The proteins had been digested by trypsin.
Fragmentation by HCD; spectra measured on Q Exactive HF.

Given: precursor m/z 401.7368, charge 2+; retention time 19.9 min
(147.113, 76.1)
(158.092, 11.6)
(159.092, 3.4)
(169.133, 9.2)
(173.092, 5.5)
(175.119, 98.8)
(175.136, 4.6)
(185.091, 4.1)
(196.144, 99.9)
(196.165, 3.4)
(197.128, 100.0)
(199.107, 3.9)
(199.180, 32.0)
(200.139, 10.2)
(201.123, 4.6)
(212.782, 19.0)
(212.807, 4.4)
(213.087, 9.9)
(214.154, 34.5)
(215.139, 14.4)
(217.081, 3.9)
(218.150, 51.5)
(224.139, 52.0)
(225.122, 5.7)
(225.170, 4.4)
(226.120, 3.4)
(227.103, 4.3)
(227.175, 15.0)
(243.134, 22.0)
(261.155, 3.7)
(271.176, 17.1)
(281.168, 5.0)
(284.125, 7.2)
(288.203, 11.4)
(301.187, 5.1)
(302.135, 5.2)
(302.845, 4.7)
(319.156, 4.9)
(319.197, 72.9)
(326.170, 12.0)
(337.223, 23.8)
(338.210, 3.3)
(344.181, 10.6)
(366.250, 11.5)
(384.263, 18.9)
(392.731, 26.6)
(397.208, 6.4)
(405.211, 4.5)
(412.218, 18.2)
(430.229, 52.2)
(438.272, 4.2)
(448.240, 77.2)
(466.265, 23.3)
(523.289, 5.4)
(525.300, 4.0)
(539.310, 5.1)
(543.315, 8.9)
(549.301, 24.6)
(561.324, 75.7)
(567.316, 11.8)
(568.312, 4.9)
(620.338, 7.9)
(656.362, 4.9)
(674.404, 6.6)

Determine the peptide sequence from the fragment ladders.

The precursor, m/z 401.7368 with charge state 2+, has neutral mass 801.459 Da.

y series from the C-terminal end, starting value H2O + H+ (19.018):
y1 147.113: +128.095 = K
y2 218.150: +71.037 = A
y3 319.197: +101.047 = T
y4 448.240: +129.043 = E
y5 561.324: +113.084 = L/I
y6 674.404: +113.080 = L/I
Delta (MH+ - last y): 128.06 = Q

QIIETAK, calculated mass 801.460 Da, is the peptide that was matched. The ladders do not distinguish L from I.

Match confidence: 99%
Fragment annotation:
448.24  y4
147.11  y1
561.32  y5
319.20  y3
430.23  y4-H2O
224.14  b2-H2O
218.15  y2
214.15  a2
199.18  internal II-CO
392.73  parent-H2O++
337.22  b3-H2O
466.27  b4-H2O
243.13  internal IE
227.18  internal II
215.14  internal IE-CO
326.17  internal IET-H2O
567.32  b5-H2O
344.18  internal IET
200.14  y2-H2O
543.32  y5-H2O
284.13  internal ETA-H2O
674.40  y6
225.12  b2-NH3
173.09  internal TA
302.14  internal ETA
301.19  y3-H2O
281.17  y5++
656.36  b6
201.12  y2-NH3
338.21  b3-NH3